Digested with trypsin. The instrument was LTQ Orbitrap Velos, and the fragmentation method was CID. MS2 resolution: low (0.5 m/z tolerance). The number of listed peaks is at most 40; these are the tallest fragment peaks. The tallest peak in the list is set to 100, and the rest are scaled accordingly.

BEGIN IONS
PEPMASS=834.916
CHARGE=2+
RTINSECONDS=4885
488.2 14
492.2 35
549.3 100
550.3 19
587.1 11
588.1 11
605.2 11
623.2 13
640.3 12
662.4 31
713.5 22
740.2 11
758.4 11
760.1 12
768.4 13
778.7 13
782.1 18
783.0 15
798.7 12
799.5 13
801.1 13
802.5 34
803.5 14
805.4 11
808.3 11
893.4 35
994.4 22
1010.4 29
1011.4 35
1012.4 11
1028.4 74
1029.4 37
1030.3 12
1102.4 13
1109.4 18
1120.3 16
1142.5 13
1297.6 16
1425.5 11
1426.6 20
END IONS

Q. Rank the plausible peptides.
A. EIESTDTAC[Carbamidomethyl]IGPTLR[Label:13C(6)]
P(correct): 0.99

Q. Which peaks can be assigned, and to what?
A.
492.2	y4
549.3	y5
550.3	y5 13C
662.4	y6
805.4	y7-NH3
893.4	y8
994.4	y9
1102.4	b10-H2O
1109.4	y10
1120.3	b10
1297.6	y12
1426.6	y13

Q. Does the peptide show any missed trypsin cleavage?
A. Count: 0.